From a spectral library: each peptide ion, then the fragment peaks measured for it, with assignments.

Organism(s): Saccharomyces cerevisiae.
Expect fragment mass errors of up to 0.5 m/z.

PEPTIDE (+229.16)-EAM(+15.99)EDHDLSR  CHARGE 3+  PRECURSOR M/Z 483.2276
314.34 0.087 y5++
354.31 0.011
362.68 0.012
371.82 0.074 y6++
375.25 0.051 y3
379.28 0.010
427.35 0.010
430.47 0.025
433.63 0.033
447.85 0.043
453.04 0.020
456.31 0.185
461.94 1.000
463.05 0.015
465.65 0.046
467.21 0.023
471.27 0.061
474.30 0.011
477.23 0.162 precursor-H2O+++
490.23 0.074 y4
491.32 0.010 y4 isotope
505.24 0.036
513.23 0.012
528.21 0.018
537.28 0.062 b7++
545.28 0.011
577.23 0.020
593.76 0.013
627.24 0.038 y5
628.37 0.021
637.09 0.012
642.23 0.023
646.63 0.026
706.20 0.032 b4
742.22 0.011
757.40 0.036
821.30 0.033 b5
Conf.: 0.99

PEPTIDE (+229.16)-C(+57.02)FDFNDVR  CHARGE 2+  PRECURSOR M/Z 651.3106
220.90 0.014
257.20 0.022 y2-NH3
267.10 0.012
273.97 0.328 y2
281.23 0.013
306.97 0.015
340.96 0.067
355.14 0.062
358.98 0.011
362.20 0.015
367.06 0.016
375.24 0.013
390.20 0.047 b1
428.98 0.274
429.88 0.011
496.68 0.012
504.72 0.010
509.22 0.045 a2
510.68 0.014
515.00 0.033
516.59 0.017
530.98 0.015
537.20 0.025 b2
561.56 0.013
562.68 0.012
564.95 0.012
575.94 0.012
576.97 0.014
580.34 0.022
583.02 0.031
587.06 0.014
590.66 0.013
591.38 0.013
594.68 0.010
597.50 0.011
602.98 0.016
605.70 0.013
606.96 0.010
608.42 0.014
610.79 0.013
615.20 0.013
619.69 0.011
623.48 0.011
628.26 0.010
629.98 0.015
630.96 0.129
631.67 0.016
632.97 0.178
634.29 0.469 b3-H2O
636.52 0.014
640.11 0.022
640.98 0.040
642.29 0.220 precursor-H2O++
643.58 0.013
659.83 0.012
668.82 0.012
799.53 0.012
912.19 0.018
913.03 0.010
1011.22 0.016
1027.87 0.020
1028.66 1.000 b6
1127.53 0.026 b7
1143.45 0.011
Conf.: 0.95

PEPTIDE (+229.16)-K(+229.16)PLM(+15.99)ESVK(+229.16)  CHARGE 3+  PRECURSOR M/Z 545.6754
280.51 0.012
294.38 0.015
376.46 0.016
399.44 0.015
472.91 0.011
505.49 0.017
518.62 0.013
523.67 0.026
524.41 1.000 y7++
525.47 0.025
537.32 0.021 b5++
562.47 0.018
587.33 0.024 b1
691.29 0.012
707.28 0.033
708.67 0.041
739.05 0.033
739.96 0.034
741.06 0.037
Conf.: 0.99